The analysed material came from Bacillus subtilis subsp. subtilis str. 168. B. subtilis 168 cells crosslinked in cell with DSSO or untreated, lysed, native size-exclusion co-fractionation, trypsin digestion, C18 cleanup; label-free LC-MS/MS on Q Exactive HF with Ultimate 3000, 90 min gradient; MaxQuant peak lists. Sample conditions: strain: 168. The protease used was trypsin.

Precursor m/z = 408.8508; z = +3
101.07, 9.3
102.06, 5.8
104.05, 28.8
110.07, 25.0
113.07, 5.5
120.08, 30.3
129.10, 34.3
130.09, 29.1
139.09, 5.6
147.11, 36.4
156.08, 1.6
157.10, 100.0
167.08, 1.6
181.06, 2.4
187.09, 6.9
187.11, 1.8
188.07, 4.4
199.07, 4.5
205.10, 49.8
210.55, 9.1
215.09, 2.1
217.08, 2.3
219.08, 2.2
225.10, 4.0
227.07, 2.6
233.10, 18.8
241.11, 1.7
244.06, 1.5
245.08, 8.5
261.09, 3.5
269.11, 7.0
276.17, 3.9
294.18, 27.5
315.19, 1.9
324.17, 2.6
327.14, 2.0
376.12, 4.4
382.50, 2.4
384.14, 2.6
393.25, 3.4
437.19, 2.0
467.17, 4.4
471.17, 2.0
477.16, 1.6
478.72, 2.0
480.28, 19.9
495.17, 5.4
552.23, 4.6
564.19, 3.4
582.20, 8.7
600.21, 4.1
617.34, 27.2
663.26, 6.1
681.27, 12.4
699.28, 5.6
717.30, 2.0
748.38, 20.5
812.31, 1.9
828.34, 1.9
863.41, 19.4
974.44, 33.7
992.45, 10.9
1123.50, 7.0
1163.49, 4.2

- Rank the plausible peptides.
  TMEDMHSVFK (prob. 0.99)

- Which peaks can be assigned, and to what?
  102.06 E immonium
104.05 M immonium
110.07 H immonium
120.08 F immonium
129.10 y1-H2O
130.09 y1-NH3
147.11 y1
187.11 int(SV)
205.10 a2
215.09 b2-H2O
217.08 int(ED-CO)
225.10 int(HS)
227.07 int(ED-H2O)
233.10 b2
241.11 int(MH-CO)
245.08 int(ED)
261.09 int(ME)
269.11 int(MH)
276.17 y2-H2O
294.18 y2
324.17 int(HSV)
376.12 int(MED)
384.14 int(DMH)
393.25 y3
471.17 int(DMHS)
477.16 b4
480.28 y4
617.34 y5
748.38 y6
863.41 y7
974.44 y8-H2O
992.45 y8
1123.50 y9

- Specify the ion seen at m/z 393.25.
  Ion: y3. m/z: 393.25. Corresponds to the last 3 residues (VFK), charge 1+.

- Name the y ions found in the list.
  y1, y2, y3, y4, y5, y6, y7, y8 and y9.

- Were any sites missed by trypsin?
  Missed cleavages: none.

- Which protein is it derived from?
  Aspartate ammonia-lyase (ansB, P26899), residues 166 to 175.